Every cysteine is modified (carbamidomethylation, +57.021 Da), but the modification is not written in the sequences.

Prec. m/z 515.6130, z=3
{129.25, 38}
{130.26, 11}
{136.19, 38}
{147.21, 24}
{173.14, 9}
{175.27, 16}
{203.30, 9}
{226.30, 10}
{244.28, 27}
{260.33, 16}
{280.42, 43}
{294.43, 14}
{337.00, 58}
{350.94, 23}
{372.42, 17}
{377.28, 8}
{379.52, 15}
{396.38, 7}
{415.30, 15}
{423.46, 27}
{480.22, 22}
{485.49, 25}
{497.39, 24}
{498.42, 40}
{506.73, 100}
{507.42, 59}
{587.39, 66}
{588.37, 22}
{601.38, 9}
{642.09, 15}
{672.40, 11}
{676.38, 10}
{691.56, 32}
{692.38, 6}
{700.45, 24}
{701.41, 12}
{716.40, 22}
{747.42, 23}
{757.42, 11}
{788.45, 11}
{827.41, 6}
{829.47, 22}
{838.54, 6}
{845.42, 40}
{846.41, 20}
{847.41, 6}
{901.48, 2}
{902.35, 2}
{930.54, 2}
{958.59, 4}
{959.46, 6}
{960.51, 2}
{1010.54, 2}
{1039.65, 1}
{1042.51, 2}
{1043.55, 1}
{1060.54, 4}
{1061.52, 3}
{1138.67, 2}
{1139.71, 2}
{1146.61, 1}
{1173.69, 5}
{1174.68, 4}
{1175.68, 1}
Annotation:
y1+: 147.21
y5+: 588.37
y8+: 958.59
y8++: 480.22
b5+: 587.39
b5++: 294.43
y1-H2O+: 129.25
y7++ or b7++: 415.30
y6+ or b6+: 716.40
y7+ or b7+: 829.47
Proposed sequence: KSQDKELQENVVK (55%); alternatively NEGATLLTGGKAIGDK (5%); alternatively another sequence or form (40%)
Another sequence also explains some of the peaks.
Measured neutral mass: 1543.817 Da

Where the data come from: The sample material stems from Arabidopsis thaliana. Conditions of this sample: material: seedlings; time: 10 days old. The protein sample was treated with trypsin for digestion. MS/MS acquired on Orbitrap Fusion. MS2 resolution: low (0.5 m/z tolerance).